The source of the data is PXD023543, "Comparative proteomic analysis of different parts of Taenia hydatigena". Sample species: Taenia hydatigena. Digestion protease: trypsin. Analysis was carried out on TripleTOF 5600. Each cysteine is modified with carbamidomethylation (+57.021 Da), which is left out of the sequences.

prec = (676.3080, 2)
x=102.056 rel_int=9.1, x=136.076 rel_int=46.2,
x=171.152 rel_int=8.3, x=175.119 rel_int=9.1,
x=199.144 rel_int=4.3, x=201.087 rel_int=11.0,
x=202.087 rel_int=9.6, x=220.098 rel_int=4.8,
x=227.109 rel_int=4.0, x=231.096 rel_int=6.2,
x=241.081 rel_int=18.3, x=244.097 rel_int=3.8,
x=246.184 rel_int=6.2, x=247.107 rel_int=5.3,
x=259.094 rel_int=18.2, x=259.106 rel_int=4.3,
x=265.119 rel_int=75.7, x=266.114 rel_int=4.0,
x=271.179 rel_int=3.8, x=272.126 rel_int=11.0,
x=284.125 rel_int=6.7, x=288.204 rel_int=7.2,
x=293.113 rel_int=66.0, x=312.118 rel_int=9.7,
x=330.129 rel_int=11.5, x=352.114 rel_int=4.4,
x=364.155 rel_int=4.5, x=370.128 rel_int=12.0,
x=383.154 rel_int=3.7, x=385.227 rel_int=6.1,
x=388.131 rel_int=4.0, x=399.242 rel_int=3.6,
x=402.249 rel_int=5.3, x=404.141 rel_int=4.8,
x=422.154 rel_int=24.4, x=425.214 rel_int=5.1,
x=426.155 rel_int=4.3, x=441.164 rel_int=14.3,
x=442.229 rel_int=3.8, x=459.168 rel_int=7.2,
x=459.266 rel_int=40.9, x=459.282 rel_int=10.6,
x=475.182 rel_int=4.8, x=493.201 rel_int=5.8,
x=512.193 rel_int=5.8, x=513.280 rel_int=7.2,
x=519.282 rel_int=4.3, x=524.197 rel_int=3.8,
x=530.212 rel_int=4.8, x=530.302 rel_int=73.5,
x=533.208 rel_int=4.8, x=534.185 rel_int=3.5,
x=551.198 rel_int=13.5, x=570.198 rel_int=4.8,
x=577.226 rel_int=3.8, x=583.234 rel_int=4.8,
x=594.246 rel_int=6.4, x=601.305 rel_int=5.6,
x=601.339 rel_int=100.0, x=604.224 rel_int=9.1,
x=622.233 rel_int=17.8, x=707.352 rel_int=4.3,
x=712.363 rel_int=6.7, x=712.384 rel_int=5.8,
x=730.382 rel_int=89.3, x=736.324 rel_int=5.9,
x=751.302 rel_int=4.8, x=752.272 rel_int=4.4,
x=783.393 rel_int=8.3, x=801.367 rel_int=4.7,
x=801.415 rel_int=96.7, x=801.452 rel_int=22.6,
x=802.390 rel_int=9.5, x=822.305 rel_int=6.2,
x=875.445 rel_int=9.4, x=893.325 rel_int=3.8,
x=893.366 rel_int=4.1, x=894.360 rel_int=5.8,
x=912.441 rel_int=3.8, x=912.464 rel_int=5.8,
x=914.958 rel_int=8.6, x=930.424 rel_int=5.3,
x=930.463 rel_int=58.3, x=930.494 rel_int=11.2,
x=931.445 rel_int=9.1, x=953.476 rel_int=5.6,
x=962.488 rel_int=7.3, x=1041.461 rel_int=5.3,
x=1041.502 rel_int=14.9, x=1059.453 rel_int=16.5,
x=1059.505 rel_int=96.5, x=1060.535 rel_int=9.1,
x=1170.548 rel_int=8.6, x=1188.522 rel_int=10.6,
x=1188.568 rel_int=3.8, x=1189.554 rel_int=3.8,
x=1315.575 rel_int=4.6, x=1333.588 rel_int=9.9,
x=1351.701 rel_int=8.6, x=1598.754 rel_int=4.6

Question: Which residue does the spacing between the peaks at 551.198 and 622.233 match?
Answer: Between the peaks lies a gap of 71.035, matching alanine (A), for which the residue mass is 71.037.

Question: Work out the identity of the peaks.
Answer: 102.06 imm. E | 136.08 imm. Y | 175.12 y1 | 201.09 int. EA | 231.10 int. EE-CO | 241.08 int. EE-H2O | 259.09 int. EE | 265.12 a2 | 271.18 y2-NH3 | 272.13 int. AEA | 288.20 y2 | 293.11 b2 | 312.12 int. EEA-H2O | 330.13 int. EEA | 388.13 int. EEE | 402.25 y3 | 404.14 b3-H2O | 422.15 b3 | 459.27 y4 | 513.28 y5-NH3 | 530.30 y5 | 551.20 b4 | 601.34 y6 | 604.22 b5-H2O | 622.23 b5 | 712.38 y7-H2O | 730.38 y7 | 801.42 y8 | 822.31 b7 | 912.46 y9-H2O | 930.46 y9 | 1041.50 y10-H2O | 1059.51 y10 | 1170.55 y11-H2O

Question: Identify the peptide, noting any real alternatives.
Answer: YEEEAEAAGNLR
P(correct): 99%

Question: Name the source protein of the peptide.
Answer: Paramyosin (TcWFU_010237, A0ABR4QU26, Taenia crassiceps), residues 361 to 372; the same sequence is also encoded elsewhere (other genes: 2).

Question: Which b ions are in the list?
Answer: b2, b3, b4, b5 and b7.

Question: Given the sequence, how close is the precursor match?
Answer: The error is -2.8 ppm relative to the theoretical m/z of 676.3099.

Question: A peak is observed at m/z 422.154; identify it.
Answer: The peak at m/z 422.154 is b3: the first 3 residues (YEE), charge 1+.